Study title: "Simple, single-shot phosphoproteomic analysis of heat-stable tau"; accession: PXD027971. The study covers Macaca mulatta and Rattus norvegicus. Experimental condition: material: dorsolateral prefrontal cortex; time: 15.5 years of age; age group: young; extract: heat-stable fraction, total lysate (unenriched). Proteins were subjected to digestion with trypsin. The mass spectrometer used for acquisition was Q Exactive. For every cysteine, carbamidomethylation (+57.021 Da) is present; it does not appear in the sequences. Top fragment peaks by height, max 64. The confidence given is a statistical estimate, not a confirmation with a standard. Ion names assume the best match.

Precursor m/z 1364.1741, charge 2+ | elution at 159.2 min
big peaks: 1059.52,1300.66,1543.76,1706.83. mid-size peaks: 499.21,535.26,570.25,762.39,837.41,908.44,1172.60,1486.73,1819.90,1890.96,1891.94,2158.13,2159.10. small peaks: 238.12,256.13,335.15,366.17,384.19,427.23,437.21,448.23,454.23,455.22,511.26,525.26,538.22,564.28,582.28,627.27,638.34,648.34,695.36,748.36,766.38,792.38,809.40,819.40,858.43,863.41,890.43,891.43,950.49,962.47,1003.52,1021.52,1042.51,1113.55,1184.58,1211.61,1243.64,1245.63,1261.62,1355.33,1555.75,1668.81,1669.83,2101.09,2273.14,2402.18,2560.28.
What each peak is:
  335.15 y2 +CR
  448.23 y3 +L
  535.26 y4 +S
  648.34 y5 +I
  762.39 y6 +N
  891.43 y7 +E
  962.47 y8 +A
  1059.52 y9 +P
  1172.60 y10 +L
  1243.64 y11 +A
  1300.66 y12 +G
  1486.73 y13 +W
  1543.76 y14 +G
  1706.83 y15 +Y
  1819.90 y16 +L
  1890.96 y17 +A
  2101.09 y19 +PL
  2158.13 y20 +G
  2273.14 y21 +D
  256.13 b3 +APS
  384.19 b5 +AG
  455.22 b6 +A
  570.25 b7 +D
  627.27 b8 +G
  837.41 b10 +PL
  908.44 b11 +A
  1021.52 b12 +L
  1184.58 b13 +Y
  1555.75 b17
  1668.81 b18 +L
  1042.51 y9-NH3
  238.12 b3-H2O
  366.17 b5-H2O
  437.21 b6-H2O
  819.40 b10-H2O
  890.43 b11-H2O
  1003.52 b12-H2O
  427.23 a6
  499.21 internal PSAGAD
  525.26 internal PAENI
Hits:
1. APSAGADGPLALYGWGALPAENISLCR - strong
Modified residues: only the fixed ones
Theoretical neutral mass: 2726.3486 Da
Precursor mass error: -5.5 ppm
Cleavages seen: 21 of 26
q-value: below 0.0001
Precursor neutral mass: 2726.334 Da
Order not shown by the fragments: A1-S3, A4-G5, P9-L10, C26-R27